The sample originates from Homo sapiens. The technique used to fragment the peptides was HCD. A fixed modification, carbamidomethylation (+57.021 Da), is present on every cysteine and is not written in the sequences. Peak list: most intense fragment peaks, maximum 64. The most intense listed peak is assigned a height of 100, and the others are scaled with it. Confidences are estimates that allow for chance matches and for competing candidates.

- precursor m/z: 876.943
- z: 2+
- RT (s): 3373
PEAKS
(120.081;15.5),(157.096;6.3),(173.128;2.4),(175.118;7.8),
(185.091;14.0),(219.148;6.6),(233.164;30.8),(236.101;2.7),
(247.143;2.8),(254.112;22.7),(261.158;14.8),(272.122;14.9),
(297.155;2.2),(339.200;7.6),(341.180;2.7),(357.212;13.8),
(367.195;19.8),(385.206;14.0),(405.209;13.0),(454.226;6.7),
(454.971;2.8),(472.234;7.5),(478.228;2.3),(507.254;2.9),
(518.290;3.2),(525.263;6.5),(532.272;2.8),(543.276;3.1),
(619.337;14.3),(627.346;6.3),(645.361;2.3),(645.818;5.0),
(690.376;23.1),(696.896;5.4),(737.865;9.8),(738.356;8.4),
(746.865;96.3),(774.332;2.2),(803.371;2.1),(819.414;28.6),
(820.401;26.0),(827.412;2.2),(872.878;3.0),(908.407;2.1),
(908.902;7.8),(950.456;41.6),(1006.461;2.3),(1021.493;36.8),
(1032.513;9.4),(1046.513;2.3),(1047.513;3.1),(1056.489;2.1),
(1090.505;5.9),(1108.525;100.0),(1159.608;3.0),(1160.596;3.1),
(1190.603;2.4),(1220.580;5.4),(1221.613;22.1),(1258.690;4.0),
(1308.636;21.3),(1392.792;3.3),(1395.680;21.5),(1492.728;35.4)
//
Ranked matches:
  IFPSSISAMEATITER 0.99
Mods: none
Molecular formula: C76H125N19O26S
Intensity explained: 81%
Protein match: ER membrane protein complex subunit 1 (EMC1, Q8N766)
Taxon: Homo sapiens
Observed mass: 1751.871 Da
Order not fixed by the main ion series: T14-E15
Assignments:
ion	m/z
immonium F	120.081
internal-PS-CO	157.096
y1+	175.118
internal-PS	185.091
a2+	233.164
internal-PSS-H2O	254.112
b2+	261.158
internal-PSS	272.122
internal-PSSI	385.206
y3+	405.209
y4+	518.290
b5+	532.272
internal-PSSISA	543.276
y5+	619.337
b6-H2O+	627.346
b6+	645.361
y12-H2O++	645.818
y6+	690.376
y14-H2O++	737.865
y14-NH3++	738.356
y14++	746.865
y7+	819.414
y15++	820.401
y8+	950.456
y9+	1021.493
y10-H2O+	1090.505
y10+	1108.525
y11+	1221.613
y12+	1308.636
y13+	1395.680
y14+	1492.728